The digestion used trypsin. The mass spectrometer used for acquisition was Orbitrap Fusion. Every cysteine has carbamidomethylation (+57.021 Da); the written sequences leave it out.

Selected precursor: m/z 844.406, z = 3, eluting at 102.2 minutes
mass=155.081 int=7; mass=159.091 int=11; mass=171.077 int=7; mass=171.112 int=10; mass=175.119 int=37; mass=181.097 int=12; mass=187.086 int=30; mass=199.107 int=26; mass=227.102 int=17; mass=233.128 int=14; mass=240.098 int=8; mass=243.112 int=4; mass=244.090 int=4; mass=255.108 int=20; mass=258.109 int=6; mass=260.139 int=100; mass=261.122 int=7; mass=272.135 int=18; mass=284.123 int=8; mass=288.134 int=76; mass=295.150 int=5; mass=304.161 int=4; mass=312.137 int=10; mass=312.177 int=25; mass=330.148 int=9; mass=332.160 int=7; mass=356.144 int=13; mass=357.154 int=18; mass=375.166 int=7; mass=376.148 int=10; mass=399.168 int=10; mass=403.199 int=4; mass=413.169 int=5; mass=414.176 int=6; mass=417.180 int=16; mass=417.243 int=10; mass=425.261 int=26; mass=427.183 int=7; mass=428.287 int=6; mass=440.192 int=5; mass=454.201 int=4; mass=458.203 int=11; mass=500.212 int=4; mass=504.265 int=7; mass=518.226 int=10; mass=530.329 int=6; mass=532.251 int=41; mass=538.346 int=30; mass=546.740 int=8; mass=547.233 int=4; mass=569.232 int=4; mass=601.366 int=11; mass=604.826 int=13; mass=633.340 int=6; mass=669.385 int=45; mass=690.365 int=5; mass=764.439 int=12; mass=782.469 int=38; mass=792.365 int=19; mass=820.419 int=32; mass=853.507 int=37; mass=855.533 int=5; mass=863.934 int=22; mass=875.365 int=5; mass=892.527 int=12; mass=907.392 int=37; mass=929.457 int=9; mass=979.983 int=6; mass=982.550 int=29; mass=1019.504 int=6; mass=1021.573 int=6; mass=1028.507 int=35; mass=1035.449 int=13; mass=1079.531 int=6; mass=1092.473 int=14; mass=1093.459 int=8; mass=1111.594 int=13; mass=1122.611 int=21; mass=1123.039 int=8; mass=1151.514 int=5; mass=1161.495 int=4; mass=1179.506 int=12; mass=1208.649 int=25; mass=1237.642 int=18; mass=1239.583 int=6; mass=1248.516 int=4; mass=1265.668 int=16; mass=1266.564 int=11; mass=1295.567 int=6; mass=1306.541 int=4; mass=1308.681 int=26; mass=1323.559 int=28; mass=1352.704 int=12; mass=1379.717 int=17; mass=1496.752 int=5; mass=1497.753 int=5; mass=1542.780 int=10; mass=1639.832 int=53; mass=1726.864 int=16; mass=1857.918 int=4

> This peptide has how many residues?
22 residues.

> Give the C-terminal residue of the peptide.
Arginine, symbol R.

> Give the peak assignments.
{"175.119": "y1 +R", "312.177": "y2 +H", "425.261": "y3 +L", "538.346": "y4 +L", "669.385": "y5 +M", "782.469": "y6 +L", "853.507": "y7 +A", "982.550": "y8 +E", "1111.594": "y9 +E", "1208.649": "y10 +P", "604.826": "y10(2+)", "1265.668": "y11 +G", "633.340": "y11(2+)", "1352.704": "y12 +S", "1496.752": "y14 +GS", "272.135": "b2 +DR", "532.251": "b4 +PY", "792.365": "b6 +PY", "907.392": "b7 +D", "454.201": "b7(2+)", "1035.449": "b8 +Q", "518.226": "b8(2+)", "1092.473": "b9 +G", "546.740": "b9(2+)", "1179.506": "b10 +S", "1323.559": "b12 +SG", "875.365": "b16(2+)", "295.150": "y2-NH3", "255.108": "b2-NH3", "1161.495": "b10-H2O", "1248.516": "b11-H2O", "1306.541": "b12-NH3", "1151.514": "a10", "1295.567": "a12", "284.123": "int GPE", "356.144": "int PEE", "376.148": "int PYD", "413.169": "int GPEE", "427.183": "int PEEA", "1497.753": "y14 iso1"}

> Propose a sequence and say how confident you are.
- DRPYPYDQGSSGPEEALMLLHR, probability 99%

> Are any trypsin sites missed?
None present.

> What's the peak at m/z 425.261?
m/z 425.261 = y3; the last 3 residues (LHR), charge 1+.